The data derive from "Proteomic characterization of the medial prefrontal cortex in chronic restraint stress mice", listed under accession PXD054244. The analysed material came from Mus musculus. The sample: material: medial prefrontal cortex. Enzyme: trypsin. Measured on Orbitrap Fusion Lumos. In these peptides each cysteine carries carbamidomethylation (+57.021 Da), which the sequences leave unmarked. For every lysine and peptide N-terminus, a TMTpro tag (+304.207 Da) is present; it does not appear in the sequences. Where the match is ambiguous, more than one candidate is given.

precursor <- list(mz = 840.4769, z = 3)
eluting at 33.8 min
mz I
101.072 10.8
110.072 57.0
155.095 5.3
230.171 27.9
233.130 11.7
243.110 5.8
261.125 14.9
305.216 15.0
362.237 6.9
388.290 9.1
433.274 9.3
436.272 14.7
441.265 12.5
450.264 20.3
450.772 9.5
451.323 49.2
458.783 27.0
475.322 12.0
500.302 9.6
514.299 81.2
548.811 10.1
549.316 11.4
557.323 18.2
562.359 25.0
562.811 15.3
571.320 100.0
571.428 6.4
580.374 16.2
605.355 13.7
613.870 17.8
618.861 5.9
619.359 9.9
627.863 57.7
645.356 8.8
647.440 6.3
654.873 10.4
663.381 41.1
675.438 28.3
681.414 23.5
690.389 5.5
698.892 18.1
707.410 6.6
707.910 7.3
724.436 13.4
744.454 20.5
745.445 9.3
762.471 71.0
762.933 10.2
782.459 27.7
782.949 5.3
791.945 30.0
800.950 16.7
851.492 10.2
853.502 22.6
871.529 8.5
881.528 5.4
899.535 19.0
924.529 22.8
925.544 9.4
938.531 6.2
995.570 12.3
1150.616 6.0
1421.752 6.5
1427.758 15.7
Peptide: GISLSHQNLAAQAAATTEK
Match confidence: 0.99
Next best: none found
Monoisotopic mass: 2518.4000 Da | Precursor error: +3.5 ppm | Bonds covered: 18 of 18 | Source protein: Capping protein inhibiting regulator of actin like (Cracdl, F7B0R9) | Organism: Mus musculus | Precursor neutral mass: 2518.409 Da | Order taken from the database: none
Peak annotations: y1 451.323 | y2 580.374 | y3 681.414 | y4 782.459 | y5 853.502 | y6 924.529 | y7 995.570 | b1 362.237 | b2 475.322 | b3 562.359 | b4 675.438 | b5 762.471 | b6 899.535 | b6++ 450.264 | b7++ 514.299 | b8++ 571.320 | b9++ 627.863 | b10++ 663.381 | b11++ 698.892 | b12++ 762.933 | b5-H2O 744.454 | b6-H2O 881.528 | b6-H2O++ 441.265 | b8-NH3++ 562.811 | b9-H2O++ 618.861 | b9-NH3++ 619.359 | b10-NH3++ 654.873 | b11-NH3++ 690.389 | a4 647.440 | internal-QN 243.110 | Imm-Q 101.072 | Imm-H 110.072 | tag ion 305.216